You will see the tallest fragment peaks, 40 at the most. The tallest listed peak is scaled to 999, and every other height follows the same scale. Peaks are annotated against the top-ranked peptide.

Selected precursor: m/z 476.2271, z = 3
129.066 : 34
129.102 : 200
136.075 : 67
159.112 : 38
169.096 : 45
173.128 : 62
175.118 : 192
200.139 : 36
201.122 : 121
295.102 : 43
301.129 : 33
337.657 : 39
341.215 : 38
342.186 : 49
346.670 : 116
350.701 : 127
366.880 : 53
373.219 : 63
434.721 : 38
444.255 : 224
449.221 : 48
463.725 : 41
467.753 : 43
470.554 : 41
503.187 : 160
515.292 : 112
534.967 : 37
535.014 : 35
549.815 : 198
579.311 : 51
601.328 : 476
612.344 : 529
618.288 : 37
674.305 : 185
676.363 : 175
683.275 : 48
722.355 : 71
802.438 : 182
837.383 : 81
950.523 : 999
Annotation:
- y1 +R, 175.118
- y3 +PT, 373.219
- y4 +A, 444.255
- y5 +A, 515.292
- y6 +P, 612.344
- b2 +HY, 301.129
- b4 +DS, 503.187
- b6-H2O, 683.275
- prec-NH3³⁺, 470.554
- immonium Y, 136.075
Best candidate: HYDSPTNPAAPTR - high
Modified residues: none; Mass error: -3.0 ppm; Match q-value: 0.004

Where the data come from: Origin (species): Arabidopsis thaliana. Recorded for this sample: strain: Col-0; extract: anti-YFP co-immunoprecipitate. Proteolysis was carried out with trypsin. For these measurements the instrument was Q Exactive. Multiply charged fragments may be listed at their singly charged m/z, since the data were charge-deconvoluted.